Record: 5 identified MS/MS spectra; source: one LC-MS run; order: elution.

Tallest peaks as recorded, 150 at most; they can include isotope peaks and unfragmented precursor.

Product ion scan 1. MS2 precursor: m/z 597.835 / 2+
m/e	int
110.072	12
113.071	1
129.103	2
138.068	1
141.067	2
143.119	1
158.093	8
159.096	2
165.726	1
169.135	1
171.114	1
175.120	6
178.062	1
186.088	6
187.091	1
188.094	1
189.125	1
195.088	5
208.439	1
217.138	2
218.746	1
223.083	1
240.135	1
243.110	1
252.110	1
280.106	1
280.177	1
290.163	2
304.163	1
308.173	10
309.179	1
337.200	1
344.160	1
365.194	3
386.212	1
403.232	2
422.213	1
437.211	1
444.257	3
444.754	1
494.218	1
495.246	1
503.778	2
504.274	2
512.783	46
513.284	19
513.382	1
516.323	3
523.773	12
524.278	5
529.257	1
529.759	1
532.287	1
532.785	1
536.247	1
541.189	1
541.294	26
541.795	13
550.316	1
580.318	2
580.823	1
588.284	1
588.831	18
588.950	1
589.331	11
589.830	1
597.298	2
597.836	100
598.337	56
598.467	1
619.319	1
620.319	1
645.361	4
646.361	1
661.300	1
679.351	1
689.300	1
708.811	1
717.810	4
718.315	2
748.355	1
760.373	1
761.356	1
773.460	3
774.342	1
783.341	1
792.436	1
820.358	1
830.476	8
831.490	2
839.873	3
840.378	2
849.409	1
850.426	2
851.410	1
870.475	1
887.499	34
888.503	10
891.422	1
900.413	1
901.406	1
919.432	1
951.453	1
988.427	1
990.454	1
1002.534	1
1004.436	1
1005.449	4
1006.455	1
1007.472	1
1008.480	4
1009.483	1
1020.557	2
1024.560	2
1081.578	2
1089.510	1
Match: IGHGGKEIVER - firm, 99%
Calculated monoisotopic mass: 1193.6517 Da | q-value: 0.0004 | Specificity: one end was not made by the enzyme | Order not shown by the fragments: none
Marked peaks:
* 597.836 = precursor(2+)
* 598.337 = precursor(2+) iso1
* 512.783 = y9(2+)
* 887.499 = y8
* 541.294 = y10(2+)
* 513.284 = y9(2+) iso1
* 588.831 = precursor-18(2+)
* 541.795 = y10(2+) iso1
* 110.072 = imm(H)
* 589.331 = precursor-18(2+) iso1
* 308.173 = b3
* 888.503 = y8 iso1
* 830.476 = y7
* 158.093 = y1-17
* 175.120 = y1
* 195.088 = internal GH
* 645.361 = y5
* 444.257 = y8(2+)
* 365.194 = b4
* 773.460 = y6
* 516.323 = y4
* 290.163 = b3-18
* 1081.578 = y10
* 1020.557 = b10
* 503.778 = y9-18(2+)
* 159.096 = y1-17 iso1
* 403.232 = y3
* 1024.560 = y9
* 870.475 = y8-17
* 646.361 = y5 iso1
* 280.177 = a3
* 792.436 = b8
* 304.163 = y2
* 171.114 = b2
* 422.213 = b5
* 337.200 = a4
* 532.287 = y10-18(2+)
* 252.110 = internal GHG
* 589.830 = precursor-18(2+) iso2
* 1002.534 = b10-18
* 550.316 = b6
* 532.785 = y10-18(2+) iso1
* 143.119 = a2
* 679.351 = b7
* 309.179 = b3 iso1
* 444.754 = y8(2+) iso1

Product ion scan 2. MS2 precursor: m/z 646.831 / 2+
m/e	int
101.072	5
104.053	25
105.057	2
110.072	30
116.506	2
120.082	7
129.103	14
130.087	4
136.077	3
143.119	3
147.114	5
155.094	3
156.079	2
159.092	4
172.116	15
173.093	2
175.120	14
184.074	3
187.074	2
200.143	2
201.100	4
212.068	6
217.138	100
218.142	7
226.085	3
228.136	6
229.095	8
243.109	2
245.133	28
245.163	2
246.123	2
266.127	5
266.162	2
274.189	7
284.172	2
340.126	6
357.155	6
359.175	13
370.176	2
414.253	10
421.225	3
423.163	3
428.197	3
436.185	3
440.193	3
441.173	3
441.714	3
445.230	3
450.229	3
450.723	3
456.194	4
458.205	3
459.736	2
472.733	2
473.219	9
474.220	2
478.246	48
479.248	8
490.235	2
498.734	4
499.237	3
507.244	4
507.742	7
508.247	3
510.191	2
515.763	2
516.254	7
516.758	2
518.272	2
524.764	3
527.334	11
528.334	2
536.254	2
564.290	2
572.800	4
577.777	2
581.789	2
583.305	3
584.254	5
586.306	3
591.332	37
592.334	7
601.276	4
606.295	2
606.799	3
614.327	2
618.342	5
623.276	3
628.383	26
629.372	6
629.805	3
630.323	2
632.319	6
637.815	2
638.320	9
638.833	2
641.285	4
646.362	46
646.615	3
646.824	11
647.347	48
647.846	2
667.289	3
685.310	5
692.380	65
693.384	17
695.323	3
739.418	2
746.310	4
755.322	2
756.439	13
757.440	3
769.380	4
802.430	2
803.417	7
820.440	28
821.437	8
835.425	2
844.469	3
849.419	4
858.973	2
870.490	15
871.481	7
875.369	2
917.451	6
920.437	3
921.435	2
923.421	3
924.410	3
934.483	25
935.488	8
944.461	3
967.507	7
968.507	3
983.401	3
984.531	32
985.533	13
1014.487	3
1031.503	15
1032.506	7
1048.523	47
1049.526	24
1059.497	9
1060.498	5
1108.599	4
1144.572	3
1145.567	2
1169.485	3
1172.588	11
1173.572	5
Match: MINNQTLGM(+15.99)VR - firm, 99%
Calculated monoisotopic mass: 1291.6377 Da | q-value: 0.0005 | Specificity: one end was not made by the enzyme | Order not shown by the fragments: M1-I2
Marked peaks:
* 217.138 = a2
* 692.380 = y6
* 478.246 = y4
* 1048.523 = y9
* 591.332 = y5
* 984.531 = y9-64
* 245.133 = b2
* 820.440 = y7
* 628.383 = y6-64
* 934.483 = y8
* 104.053 = imm(M)
* 1049.526 = y9 iso1
* 693.384 = y6 iso1
* 870.490 = y8-64
* 1031.503 = y9-17
* 175.120 = y1
* 359.175 = b3
* 756.439 = y7-64
* 985.533 = y9-64 iso1
* 527.334 = y5-64
* 638.320 = precursor-17(2+)
* 473.219 = b4
* 229.095 = internal NN
* 935.488 = y8 iso1
* 479.248 = y4 iso1
* 821.437 = y7 iso1
* 516.254 = y9-17(2+)
* 274.189 = y2
* 218.142 = a2 iso1
* 592.334 = y5 iso1
* 1032.506 = y9-17 iso1
* 803.417 = y7-17
* 228.136 = internal IN
* 357.155 = internal NNQ
* 917.451 = y8-17
* 101.072 = imm(Q)
* 584.254 = b5-17
* 601.276 = b5
* 572.800 = y10-17(2+)
* 456.194 = b4-17
* 201.100 = internal NN-28
* 421.225 = y3
* 524.764 = y9(2+)
* 458.205 = internal NNQT
* 757.440 = y7-64 iso1
* 474.220 = b4 iso1
* 243.109 = internal NQ
* 515.763 = y9-18(2+)
* 528.334 = y5-64 iso1
* 802.430 = y7-18
* 105.057 = imm(M) iso1
* 516.758 = y9-17(2+) iso1

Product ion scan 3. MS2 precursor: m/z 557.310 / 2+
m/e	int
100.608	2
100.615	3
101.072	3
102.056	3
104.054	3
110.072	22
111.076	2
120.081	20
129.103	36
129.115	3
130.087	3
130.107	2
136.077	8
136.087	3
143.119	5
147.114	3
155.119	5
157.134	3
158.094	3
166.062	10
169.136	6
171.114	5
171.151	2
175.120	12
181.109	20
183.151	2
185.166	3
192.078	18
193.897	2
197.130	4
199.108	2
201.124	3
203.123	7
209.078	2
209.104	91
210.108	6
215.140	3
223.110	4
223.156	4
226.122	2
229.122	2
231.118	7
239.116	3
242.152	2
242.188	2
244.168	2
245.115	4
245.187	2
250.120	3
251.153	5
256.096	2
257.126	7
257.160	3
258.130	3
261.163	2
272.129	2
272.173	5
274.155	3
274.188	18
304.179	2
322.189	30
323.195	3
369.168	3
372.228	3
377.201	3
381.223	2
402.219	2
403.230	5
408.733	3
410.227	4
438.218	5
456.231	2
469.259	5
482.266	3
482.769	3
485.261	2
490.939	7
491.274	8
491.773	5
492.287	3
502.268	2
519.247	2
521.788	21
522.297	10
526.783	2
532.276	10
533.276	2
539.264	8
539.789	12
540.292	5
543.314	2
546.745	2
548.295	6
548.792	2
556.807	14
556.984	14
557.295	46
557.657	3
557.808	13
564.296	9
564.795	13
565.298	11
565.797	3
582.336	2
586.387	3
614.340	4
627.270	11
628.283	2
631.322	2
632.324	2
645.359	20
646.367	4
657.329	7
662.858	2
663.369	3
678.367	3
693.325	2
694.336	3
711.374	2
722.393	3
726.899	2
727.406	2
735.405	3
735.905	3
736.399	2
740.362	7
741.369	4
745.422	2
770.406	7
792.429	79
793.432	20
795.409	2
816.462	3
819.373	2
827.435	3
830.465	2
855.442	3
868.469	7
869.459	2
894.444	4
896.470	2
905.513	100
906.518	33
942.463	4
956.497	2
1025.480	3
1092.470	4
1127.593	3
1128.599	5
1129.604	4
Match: AHLFLEEVR - firm, 99%
Calculated monoisotopic mass: 1112.5978 Da | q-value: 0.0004 | Specificity: one end was not made by the enzyme | Order not shown by the fragments: none
Marked peaks:
* 905.513 = y7
* 209.104 = b2
* 792.429 = y6
* 906.518 = y7 iso1
* 322.189 = b3
* 110.072 = imm(H)
* 521.788 = y8(2+)
* 181.109 = a2
* 120.081 = imm(F)
* 793.432 = y6 iso1
* 645.359 = y5
* 274.188 = y2
* 175.120 = y1
* 532.276 = y4
* 210.108 = b2 iso1
* 469.259 = b4
* 251.153 = internal HL
* 403.230 = y3
* 223.156 = internal HL-28
* 646.367 = y5 iso1
* 323.195 = b3 iso1
* 102.056 = imm(E)
* 129.115 = imm(R)
* 158.094 = y1-17
* 257.160 = y2-17
* 519.247 = internal FLEE
* 304.179 = b3-18
* 533.276 = y4 iso1
* 111.076 = imm(H) iso1
* 261.163 = internal LF

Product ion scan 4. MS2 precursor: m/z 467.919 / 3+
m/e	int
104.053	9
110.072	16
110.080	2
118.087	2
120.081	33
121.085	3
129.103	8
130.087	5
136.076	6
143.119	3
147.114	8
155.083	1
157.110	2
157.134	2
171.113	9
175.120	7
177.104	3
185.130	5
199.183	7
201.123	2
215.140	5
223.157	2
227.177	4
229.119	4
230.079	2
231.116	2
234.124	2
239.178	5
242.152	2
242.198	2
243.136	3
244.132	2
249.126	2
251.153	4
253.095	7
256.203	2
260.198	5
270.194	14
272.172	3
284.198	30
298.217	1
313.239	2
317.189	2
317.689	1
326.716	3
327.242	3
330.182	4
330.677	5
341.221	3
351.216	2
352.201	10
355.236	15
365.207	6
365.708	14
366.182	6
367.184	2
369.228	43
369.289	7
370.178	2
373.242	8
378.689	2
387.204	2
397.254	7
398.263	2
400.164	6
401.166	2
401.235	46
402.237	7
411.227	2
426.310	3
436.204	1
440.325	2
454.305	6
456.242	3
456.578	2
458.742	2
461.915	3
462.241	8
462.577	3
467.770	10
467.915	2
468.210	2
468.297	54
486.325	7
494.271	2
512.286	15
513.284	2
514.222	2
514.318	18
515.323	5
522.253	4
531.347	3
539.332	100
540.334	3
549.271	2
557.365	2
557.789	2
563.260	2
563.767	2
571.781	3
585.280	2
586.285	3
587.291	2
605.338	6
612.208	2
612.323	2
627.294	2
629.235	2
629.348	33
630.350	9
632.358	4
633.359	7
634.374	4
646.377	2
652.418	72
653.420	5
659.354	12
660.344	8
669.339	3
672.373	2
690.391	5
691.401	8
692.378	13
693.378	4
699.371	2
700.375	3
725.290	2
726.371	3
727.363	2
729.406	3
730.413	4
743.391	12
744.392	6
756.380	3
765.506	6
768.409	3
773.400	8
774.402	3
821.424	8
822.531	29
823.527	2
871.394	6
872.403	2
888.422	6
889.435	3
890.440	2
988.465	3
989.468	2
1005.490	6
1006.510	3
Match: RLMLDNFDHIK - firm, 99%
Calculated monoisotopic mass: 1400.7235 Da | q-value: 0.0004 | Specificity: one end was not made by the enzyme | Order not shown by the fragments: R1-L2
Marked peaks:
* 401.235 = b3
* 629.348 = b5
* 120.081 = imm(F)
* 514.318 = b4
* 110.072 = imm(H)
* 512.286 = y4
* 270.194 = b2
* 743.391 = b6
* 659.354 = y5
* 104.053 = imm(M)
* 630.350 = b5 iso1
* 373.242 = a3
* 147.114 = y1
* 462.241 = precursor-17(3+)
* 773.400 = y6
* 129.103 = y1-18
* 397.254 = y3
* 486.325 = a4
* 402.237 = b3 iso1
* 871.394 = y7-17
* 888.422 = y7
* 1005.490 = b8
* 744.392 = b6 iso1
* 366.182 = internal DHI
* 400.164 = internal FDH
* 130.087 = y1-17
* 515.323 = b4 iso1
* 260.198 = y2
* 330.182 = y5(2+)
* 462.577 = precursor-17(3+) iso1
* 988.465 = b8-17
* 756.380 = y6-17
* 726.371 = b6-17
* 121.085 = imm(F) iso1
* 774.402 = y6 iso1
* 461.915 = precursor-18(3+)
* 571.781 = b9(2+)
* 201.123 = b3(2+)
* 378.689 = y6-17(2+)
* 401.166 = internal FDH iso1
* 467.915 = precursor(3+)
* 242.198 = a2
* 989.468 = b8-17 iso1
* 387.204 = y6(2+)
* 612.323 = b5-17
* 563.767 = b9-17(2+) iso1
* 872.403 = y7-17 iso1
* 563.260 = b9-17(2+)
* 367.184 = internal DHI iso1
* 494.271 = y4-18
* 436.204 = y7-17(2+)

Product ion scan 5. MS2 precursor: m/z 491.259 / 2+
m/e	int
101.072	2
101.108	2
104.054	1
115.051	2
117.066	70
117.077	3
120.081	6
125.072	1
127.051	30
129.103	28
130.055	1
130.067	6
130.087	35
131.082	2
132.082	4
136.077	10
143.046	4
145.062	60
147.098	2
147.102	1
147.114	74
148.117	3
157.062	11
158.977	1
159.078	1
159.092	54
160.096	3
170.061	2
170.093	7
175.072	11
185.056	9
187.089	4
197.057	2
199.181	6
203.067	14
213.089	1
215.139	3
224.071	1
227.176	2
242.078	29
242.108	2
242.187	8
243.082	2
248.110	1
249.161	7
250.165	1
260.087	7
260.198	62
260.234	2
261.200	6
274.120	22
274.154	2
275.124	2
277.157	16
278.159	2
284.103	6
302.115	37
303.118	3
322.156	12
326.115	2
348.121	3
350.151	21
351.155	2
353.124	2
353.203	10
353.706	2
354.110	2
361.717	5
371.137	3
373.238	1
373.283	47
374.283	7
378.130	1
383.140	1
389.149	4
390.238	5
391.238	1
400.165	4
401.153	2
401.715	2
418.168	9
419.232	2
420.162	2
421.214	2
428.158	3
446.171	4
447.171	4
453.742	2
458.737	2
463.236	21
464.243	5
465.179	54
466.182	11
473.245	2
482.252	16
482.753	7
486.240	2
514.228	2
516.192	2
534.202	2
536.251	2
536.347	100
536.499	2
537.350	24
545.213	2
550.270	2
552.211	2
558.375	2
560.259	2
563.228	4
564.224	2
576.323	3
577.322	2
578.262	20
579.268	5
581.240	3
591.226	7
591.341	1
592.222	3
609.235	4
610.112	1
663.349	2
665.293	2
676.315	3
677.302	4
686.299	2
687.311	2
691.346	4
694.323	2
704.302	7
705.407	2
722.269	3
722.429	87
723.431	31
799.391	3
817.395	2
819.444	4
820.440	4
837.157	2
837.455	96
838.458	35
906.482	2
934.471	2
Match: GSDWYLLK - firm, 99%
Calculated monoisotopic mass: 980.4967 Da | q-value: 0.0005 | Specificity: one end was not made by the enzyme | Order not shown by the fragments: G1-S2
Marked peaks:
* 536.347 = y4
* 837.455 = y6
* 722.429 = y5
* 147.114 = y1
* 117.066 = a2
* 260.198 = y2
* 145.062 = b2
* 465.179 = internal DWY
* 159.092 = imm(W)
* 373.283 = y3
* 302.115 = internal DW
* 838.458 = y6 iso1
* 130.087 = y1-17
* 723.431 = y5 iso1
* 127.051 = b2-18
* 242.078 = b3-18
* 129.103 = y1-18
* 537.350 = y4 iso1
* 274.120 = internal DW-28
* 463.236 = internal WYL
* 350.151 = internal WY
* 578.262 = internal DWYL
* 277.157 = internal YL
* 482.252 = precursor-18(2+)
* 203.067 = internal SD
* 322.156 = internal WY-28
* 175.072 = internal SD-28
* 466.182 = internal DWY iso1
* 136.077 = imm(Y)
* 353.203 = y5-17(2+)
* 185.056 = internal SD-18
* 242.187 = y2-18
* 482.753 = precursor-18(2+) iso1
* 591.226 = b5-18
* 260.087 = b3
* 704.302 = b6-18
* 249.161 = internal YL-28
* 374.283 = y3 iso1
* 261.200 = y2 iso1
* 199.181 = internal LL-28
* 579.268 = internal DWYL iso1
* 464.243 = internal WYL iso1
* 390.238 = internal YLL
* 361.717 = y5(2+)
* 819.444 = y6-18
* 609.235 = b5
* 389.149 = internal SDW
* 820.440 = y6-18 iso1
* 446.171 = b4
* 428.158 = b4-18
* 148.117 = y1 iso1
* 581.240 = a5
* 576.323 = internal WYLL
* 303.118 = internal DW iso1
* 160.096 = imm(W) iso1
* 371.137 = internal SDW-18
* 552.211 = internal SDWY
* 351.155 = internal WY iso1
* 353.706 = y5-17(2+) iso1
* 705.407 = y5-17
* 275.124 = internal DW-28 iso1
* 453.742 = y7-18(2+)
* 243.082 = b3-18 iso1
* 817.395 = b7-18
* 227.176 = internal LL
* 278.159 = internal YL iso1
* 101.108 = imm(K)
* 906.482 = y7-18
* 419.232 = y6(2+)
* 577.322 = internal WYLL iso1
* 391.238 = internal YLL iso1
* 250.165 = internal YL-28 iso1

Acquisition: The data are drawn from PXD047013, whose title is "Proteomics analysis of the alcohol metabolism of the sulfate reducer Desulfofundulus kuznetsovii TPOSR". The sample was sourced from Desulfofundulus sp. TPOSR. Recorded for this sample: strain: TPOSR (DSM 110707); genome: GCF_011393055.1; material: cells; treatment: methanol (20 mM) as electron donor; time: mid-exponential phase. Proteins were subjected to digestion with trypsin. Precursors were fragmented using HCD; instrument: Orbitrap Exploris 480.